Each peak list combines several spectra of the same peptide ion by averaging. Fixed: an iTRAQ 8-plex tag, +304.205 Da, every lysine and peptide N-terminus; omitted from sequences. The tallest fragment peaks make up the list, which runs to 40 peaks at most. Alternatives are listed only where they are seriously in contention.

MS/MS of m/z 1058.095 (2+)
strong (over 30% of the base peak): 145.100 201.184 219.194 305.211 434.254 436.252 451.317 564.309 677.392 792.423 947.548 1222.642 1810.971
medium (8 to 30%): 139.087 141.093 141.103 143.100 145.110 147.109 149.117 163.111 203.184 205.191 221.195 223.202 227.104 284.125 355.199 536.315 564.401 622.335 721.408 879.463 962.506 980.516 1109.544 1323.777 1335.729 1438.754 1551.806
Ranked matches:
1. MQLN[Deamidated]STEISELIK 99%
Theoretical neutral mass: 2114.1754 Da
Explained intensity: 47%
Backbone bonds with an ion: 11 of 12
From protein: ATP synthase subunit alpha (atpA, P0ABB0)
Ions assigned:
whole tag: 305.211
b1: 436.252
y1: 451.317
a2: 536.315
b2: 564.309
y2: 564.401
b3: 677.392
b4: 792.423
b5: 879.463
b6-18: 962.506
b6: 980.516
b7: 1109.544
b8: 1222.642
y9: 1323.777
b10: 1438.754
b11: 1551.806

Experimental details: Sample organism: Escherichia coli. Dissociation method: HCD.